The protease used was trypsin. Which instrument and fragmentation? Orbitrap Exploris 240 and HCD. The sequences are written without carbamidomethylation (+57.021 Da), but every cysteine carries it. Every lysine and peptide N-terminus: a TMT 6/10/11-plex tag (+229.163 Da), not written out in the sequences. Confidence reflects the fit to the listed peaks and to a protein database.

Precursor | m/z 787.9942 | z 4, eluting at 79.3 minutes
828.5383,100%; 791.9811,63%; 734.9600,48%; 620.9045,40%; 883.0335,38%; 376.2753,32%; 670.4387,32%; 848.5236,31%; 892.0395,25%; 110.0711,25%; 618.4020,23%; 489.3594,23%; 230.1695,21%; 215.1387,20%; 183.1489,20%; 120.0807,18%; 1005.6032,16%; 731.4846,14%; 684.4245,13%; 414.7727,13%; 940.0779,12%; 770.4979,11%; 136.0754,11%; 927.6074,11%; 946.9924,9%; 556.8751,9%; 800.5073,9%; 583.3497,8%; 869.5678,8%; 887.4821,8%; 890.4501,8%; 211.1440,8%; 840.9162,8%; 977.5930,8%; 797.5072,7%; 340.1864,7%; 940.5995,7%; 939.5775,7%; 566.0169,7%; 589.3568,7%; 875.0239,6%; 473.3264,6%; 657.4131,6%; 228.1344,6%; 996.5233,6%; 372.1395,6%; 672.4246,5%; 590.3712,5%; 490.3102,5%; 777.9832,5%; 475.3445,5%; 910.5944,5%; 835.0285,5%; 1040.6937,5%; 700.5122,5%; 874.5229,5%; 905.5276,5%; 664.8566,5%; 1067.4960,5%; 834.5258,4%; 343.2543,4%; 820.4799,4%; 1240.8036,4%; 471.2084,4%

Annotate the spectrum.
376.2753 -> y1 +K | 489.3594 -> y2 +L | 618.4020 -> y3 +E | 731.4846 -> y4 +L | 828.5383 -> y5 +P | 414.7727 -> y5^2 | 927.6074 -> y6 +V | 1040.6937 -> y7 +L | 343.2543 -> b1 +I | 700.5122 -> b2 +K | 556.8751 -> b6^2 | 1240.8036 -> b7 +Q | 620.9045 -> b7^2 | 670.4387 -> b8^2 +V | 734.9600 -> b9^2 +E | 791.9811 -> b10^2 +N | 848.5236 -> b11^2 +I | 892.0395 -> b12^2 +S | 1005.6032 -> b15^2 +IGG | 883.0335 -> b12-H2O^2 | 939.5775 -> b13-H2O^2 | 183.1489 -> int. PL-CO | 211.1440 -> int. PL | 228.1344 -> int. QV | 340.1864 -> int. PLE | 230.1695 -> cleaved tag | 940.0779 -> b13-H2O^2 13C

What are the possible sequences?
IKPTTLQVENISIGGVLVPLELK (very high)
Apparently also in the isolation window: LGGSLIVAFEGSPV [z=2] - 215.1387 -> y2 | 657.4131 -> b5 | 770.4979 -> b6 | 869.5678 -> b7 | 940.5995 -> b8